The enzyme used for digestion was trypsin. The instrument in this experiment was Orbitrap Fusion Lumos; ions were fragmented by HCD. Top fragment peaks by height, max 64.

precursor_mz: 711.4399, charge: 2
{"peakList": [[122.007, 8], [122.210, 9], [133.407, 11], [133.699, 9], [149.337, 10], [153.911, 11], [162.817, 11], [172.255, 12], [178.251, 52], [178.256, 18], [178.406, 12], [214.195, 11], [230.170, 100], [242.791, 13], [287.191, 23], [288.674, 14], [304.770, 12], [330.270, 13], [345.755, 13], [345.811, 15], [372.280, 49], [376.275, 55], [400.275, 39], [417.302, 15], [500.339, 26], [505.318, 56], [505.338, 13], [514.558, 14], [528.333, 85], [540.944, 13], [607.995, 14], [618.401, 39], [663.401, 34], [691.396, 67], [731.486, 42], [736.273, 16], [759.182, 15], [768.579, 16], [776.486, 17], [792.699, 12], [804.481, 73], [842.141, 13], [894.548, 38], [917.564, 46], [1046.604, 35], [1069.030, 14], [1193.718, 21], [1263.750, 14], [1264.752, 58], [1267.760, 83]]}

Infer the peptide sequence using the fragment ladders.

Precursor at m/z 711.4399 and 2+, hence neutral mass 1420.865 Da.

The y series goes from the C-terminus, and its starting value is water plus a proton (19.018):
y1 376.275: +357.257 = K(+229.16)
y2 505.318: +129.043 = E
y3 618.401: +113.083 = L/I
y4 731.486: +113.085 = L/I
y5 894.548: +163.062 = Y
MH+ minus the last y ion: 527.32 = a stretch of undetermined residues

b series read N-terminus first; origin at a proton (1.007):
b1 287.191: +286.184 = G with the terminal +229.16
b2 400.275: +113.084 = L/I
b3 528.333: +128.058 = Q
b4 691.396: +163.063 = Y
b5 804.481: +113.085 = L/I
b6 917.564: +113.083 = L/I
b7 1046.604: +129.040 = E
Subtracting water and the last b ion from MH+: 357.26 = K(+229.16)

The matched sequence, [TMT6plex]-GLQYLLEK[TMT6plex], has a theoretical mass of 1420.870 Da. The masses do not tell L from I, so that choice is not read from the ladders.

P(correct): 99%
Fragment matches:
ion	m/z
intact tag	230.170
b1	287.191
a2	372.280
y1	376.275
b2	400.275
a3	500.339
y2	505.318
b3	528.333
y3	618.401
a4	663.401
b4	691.396
y4	731.486
a5	776.486
b5	804.481
y5	894.548
b6	917.564
b7	1046.604